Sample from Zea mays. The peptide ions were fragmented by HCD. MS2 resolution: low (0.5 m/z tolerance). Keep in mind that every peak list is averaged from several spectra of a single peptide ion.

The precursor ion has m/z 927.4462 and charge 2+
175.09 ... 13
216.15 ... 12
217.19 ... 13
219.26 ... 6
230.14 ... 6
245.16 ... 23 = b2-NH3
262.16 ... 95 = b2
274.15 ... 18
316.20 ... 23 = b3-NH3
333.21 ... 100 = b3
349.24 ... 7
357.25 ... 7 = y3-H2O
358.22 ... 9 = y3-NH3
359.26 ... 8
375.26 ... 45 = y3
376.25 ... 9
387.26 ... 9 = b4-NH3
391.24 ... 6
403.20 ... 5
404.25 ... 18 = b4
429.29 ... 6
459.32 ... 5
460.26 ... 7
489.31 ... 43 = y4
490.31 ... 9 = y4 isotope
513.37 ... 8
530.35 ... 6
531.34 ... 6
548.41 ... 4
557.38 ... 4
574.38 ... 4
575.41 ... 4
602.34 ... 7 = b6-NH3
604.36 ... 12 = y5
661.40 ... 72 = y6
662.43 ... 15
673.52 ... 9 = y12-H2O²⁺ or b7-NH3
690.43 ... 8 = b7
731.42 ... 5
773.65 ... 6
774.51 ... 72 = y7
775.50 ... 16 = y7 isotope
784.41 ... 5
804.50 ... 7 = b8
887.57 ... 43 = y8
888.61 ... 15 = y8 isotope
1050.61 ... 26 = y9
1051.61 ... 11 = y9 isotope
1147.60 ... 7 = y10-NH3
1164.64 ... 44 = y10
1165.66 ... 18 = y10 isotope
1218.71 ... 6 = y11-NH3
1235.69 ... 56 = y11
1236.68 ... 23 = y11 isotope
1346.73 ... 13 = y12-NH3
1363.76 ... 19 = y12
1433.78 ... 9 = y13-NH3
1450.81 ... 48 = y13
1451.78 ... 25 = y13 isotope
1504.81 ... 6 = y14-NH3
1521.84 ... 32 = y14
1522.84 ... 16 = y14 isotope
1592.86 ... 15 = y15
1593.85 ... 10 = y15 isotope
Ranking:
  NFAASQANYILGDNPMK (0.99)
Mods: none
Chemical formula: C81H124N22O26S
Calculated mass: 1852.8778 Da
Matched intensity: 85%
Bonds covered: 13 of 16